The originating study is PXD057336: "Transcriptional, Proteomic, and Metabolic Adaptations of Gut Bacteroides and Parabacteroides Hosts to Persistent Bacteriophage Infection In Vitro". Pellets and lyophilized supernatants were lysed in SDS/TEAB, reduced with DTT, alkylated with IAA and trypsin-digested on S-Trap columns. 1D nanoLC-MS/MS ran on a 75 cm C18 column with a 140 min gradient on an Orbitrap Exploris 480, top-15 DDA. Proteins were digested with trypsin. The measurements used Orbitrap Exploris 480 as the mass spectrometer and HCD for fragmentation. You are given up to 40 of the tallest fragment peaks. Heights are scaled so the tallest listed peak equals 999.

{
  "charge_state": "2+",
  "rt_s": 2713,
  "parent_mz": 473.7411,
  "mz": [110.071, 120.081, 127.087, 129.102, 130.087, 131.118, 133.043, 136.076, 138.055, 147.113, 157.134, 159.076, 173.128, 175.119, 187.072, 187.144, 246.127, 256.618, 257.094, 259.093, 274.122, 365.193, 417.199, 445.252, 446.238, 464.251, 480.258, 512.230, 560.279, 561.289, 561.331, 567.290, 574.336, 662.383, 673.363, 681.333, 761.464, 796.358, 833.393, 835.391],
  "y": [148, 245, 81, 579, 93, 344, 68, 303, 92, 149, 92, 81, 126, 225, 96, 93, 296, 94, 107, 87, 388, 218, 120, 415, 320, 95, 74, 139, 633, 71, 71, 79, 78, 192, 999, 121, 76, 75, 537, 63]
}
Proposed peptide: IC(cam)LN(deam)GAAAR, probable, 95%
Molecular formula: C38H67N13O13S
Calculated mass: 945.4702 Da
Mass error: -2.7 ppm
Backbone bonds with an ion: 5 of 8
Neutral mass: 945.468 Da
Marked peaks: 673.363 = y7+, 560.279 = y6+, 833.393 = y8+, 445.252 = y5+, 274.122 = b2+, 246.127 = a2+, 175.119 = y1+, 417.199 = y8++, 133.043 = imm(C(cam))